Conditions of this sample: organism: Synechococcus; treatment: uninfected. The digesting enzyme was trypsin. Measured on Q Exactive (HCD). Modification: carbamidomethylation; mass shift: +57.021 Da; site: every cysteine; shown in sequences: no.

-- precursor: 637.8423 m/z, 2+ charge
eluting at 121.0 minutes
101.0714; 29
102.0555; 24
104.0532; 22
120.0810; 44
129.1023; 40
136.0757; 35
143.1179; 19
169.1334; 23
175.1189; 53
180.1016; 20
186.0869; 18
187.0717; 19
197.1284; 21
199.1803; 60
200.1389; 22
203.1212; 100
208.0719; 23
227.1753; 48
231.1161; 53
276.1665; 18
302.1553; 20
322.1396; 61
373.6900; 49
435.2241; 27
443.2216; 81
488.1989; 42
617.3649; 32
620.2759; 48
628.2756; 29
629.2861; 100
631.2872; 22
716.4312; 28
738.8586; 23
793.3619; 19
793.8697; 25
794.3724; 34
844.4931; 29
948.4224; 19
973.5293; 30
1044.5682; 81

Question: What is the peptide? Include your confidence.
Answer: MVAEQVELVTR, 0.99

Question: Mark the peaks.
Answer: imm Q (101.07) | imm E (102.06) | imm M (104.05) | y1 (175.12) | a2 (203.12) | b2 (231.12) | y2 (276.17) | b3 (302.16) | y5 (617.36) | y6 (716.43) | y7 (844.49) | y8 (973.53) | y9 (1044.57)